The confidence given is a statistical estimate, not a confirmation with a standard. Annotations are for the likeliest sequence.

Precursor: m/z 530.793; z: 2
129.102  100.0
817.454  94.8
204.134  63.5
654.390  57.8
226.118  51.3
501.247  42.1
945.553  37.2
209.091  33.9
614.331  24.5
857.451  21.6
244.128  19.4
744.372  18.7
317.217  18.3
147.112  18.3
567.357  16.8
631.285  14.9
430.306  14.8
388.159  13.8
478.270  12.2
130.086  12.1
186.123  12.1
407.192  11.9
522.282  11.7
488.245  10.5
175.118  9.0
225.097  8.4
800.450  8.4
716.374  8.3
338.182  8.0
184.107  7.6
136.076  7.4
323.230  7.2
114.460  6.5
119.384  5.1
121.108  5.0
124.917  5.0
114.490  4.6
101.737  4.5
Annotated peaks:
147.112  y(1) +K
204.134  y(2) +G
317.217  y(3) +I
430.306  y(4) +L
567.357  y(5) +H
654.390  y(6) +S
817.454  y(7) +Y
945.553  y(8) +K
244.128  b(2) +DK
407.192  b(3) +Y
631.285  b(5) +SH
744.372  b(6) +L
857.451  b(7) +I
129.102  y(1)-H2O
130.086  y(1)-NH3
186.123  y(2)-H2O
226.118  b(2)-H2O
716.374  a(6)
522.282  precursor-NH3 2+
225.097  int SH
338.182  int SHL
388.159  int YSH
501.247  int YSHL
136.076  Y immonium
Peptide matches: {"DKYSHLIGK": "confident, 99%"}
Modified residues: none
Theoretical neutral mass: 1059.5713 Da
Backbone bonds with an ion: 8 of 8
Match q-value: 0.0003
Order not fixed by the main ion series: none

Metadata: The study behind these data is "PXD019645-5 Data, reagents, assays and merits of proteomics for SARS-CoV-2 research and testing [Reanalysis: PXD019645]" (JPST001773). Peptides were produced with trypsin as the protease. The experiment used Orbitrap Fusion Lumos as its mass spectrometer.